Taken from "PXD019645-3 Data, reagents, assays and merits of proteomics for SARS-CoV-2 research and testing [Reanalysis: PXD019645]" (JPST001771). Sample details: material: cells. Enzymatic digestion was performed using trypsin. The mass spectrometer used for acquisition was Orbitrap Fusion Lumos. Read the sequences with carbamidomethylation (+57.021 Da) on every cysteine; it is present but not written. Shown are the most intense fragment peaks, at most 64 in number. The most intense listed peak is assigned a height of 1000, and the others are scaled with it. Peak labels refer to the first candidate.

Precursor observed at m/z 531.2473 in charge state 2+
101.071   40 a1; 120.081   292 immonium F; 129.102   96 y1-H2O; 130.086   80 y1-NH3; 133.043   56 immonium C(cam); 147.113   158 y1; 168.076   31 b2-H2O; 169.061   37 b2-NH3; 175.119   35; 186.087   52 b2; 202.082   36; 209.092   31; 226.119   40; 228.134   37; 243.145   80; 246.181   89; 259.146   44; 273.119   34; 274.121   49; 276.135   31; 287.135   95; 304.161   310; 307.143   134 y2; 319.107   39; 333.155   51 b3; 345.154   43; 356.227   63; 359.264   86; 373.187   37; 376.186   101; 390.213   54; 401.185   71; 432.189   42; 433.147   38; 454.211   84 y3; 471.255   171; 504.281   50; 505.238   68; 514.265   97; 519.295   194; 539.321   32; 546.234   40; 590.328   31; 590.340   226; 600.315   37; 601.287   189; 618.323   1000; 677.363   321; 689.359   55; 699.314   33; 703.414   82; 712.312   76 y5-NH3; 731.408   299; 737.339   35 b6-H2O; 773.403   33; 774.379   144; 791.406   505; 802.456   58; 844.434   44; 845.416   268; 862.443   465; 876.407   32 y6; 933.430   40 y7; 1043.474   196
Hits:
  QGFQFFCK: almost certain
Modified residues: only the fixed ones
Chemical formula: C50H68N12O12S
Intensity explained: 17%
Cleavages seen: 6 of 7
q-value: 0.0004
Order taken from the database: Q4-F5